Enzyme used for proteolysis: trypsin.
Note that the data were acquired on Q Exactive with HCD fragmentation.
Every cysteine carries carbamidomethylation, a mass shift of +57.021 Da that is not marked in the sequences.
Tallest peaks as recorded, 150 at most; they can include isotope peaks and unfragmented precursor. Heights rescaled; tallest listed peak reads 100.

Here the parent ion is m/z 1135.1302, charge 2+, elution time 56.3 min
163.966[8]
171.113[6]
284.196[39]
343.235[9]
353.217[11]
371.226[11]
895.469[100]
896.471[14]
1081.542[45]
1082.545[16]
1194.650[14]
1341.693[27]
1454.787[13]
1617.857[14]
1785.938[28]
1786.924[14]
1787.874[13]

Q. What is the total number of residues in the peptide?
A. It has 19 residues.

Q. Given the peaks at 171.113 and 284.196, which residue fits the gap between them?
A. Taking the difference yields 113.083, in agreement with leucine or isoleucine (L/I), residue mass 113.084.

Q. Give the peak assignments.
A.
ion	m/z
y7	895.47
y8	1081.54
b3	284.20
y14	1785.94
y10	1341.69
y8 13C	1082.55
y12	1617.86
y7 13C	896.47
y9	1194.65
y11	1454.79
b2	171.11

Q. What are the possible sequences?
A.
  LGLISPAYLFLWPEAFLYR, 0.99

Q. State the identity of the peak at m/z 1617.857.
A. m/z 1617.857 = y12; the last 12 residues (YLFLWPEAFLYR), charge 1+.

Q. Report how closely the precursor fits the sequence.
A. The theoretical value, m/z 1135.1246, yields a relative error of +4.9 ppm.

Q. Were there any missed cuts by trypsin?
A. Missed cleavages: none.